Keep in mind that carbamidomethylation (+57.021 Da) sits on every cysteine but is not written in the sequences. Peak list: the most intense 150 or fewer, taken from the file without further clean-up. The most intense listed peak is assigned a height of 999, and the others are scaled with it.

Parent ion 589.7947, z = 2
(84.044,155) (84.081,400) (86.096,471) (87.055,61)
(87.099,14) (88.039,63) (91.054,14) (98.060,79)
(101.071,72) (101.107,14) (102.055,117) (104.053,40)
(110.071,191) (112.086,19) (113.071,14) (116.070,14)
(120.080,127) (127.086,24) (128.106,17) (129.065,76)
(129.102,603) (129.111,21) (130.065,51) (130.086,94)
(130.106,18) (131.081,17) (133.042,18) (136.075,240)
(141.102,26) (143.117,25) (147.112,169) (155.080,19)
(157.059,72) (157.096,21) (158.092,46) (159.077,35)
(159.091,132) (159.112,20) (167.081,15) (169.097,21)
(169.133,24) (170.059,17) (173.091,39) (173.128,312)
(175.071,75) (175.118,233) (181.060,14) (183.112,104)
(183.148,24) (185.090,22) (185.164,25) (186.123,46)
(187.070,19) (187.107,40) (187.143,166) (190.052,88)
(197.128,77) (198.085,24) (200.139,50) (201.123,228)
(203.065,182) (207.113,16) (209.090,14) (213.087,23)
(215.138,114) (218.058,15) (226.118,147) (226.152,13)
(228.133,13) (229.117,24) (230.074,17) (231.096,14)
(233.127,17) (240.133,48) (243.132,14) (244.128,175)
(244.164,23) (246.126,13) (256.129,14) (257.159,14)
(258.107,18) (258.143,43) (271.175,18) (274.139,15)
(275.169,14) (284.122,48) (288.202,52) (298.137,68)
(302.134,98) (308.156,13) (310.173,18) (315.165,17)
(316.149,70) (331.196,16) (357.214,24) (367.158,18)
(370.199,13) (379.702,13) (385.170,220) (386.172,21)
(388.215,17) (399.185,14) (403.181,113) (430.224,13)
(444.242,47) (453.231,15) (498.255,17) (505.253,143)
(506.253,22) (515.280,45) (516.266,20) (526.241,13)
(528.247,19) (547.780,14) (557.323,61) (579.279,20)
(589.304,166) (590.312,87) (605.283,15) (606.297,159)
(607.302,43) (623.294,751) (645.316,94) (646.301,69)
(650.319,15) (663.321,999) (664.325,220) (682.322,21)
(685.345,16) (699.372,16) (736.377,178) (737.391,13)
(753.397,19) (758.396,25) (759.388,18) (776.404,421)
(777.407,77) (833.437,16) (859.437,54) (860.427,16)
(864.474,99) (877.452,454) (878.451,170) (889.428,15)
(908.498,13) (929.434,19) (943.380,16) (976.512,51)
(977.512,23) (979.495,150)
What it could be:
1. SDVTLGTGCLR	high
Modified residues: only the fixed ones
Molecular formula: C47H83N15O18S
Monoisotopic mass: 1177.5761 Da
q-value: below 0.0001
From protein: Metalloendopeptidase (MEDL_22844, A0A8S3RQS8)
Residues: 365-375
Measured neutral mass: 1177.575 Da
Peaks accounted for:
175.118: y1
288.202: y2
505.253: y4
606.297: y5
663.321: y6
776.404: y7
877.452: y8
976.512: y9
203.065: b2
302.134: b3
403.181: b4
516.266: b5
158.092: y1-NH3
271.175: y2-NH3
645.316: y6-H2O
646.301: y6-NH3
758.396: y7-H2O
379.702: y7-H2O^2
859.437: y8-H2O
860.427: y8-NH3
430.224: y8-H2O^2
284.122: b3-H2O
385.170: b4-H2O
498.255: b5-H2O
175.071: a2
274.139: a3
298.137: DVT-H2O internal
316.149: DVT internal
86.096: Imm-L/I
88.039: Imm-D
112.086: Imm-R-NH3
129.111: Imm-R
133.042: Imm-C(cam)
87.099: Imm-L/I 13C
386.172: b4-H2O 13C
506.253: y4 13C
607.302: y5 13C
664.325: y6 13C
777.407: y7 13C
878.451: y8 13C
977.512: y9 13C

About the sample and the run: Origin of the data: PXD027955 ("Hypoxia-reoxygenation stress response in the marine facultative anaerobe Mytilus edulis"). Origin (species): Mytilus edulis. The sample: material: digestive gland mitochondria; extract: phosphoprotein enrichment; treatment: hypoxia-reoxygenation (10 min anoxia, 15 min reoxygenation). Peptides were generated by digestion with trypsin. Mass spectrometer: Q Exactive.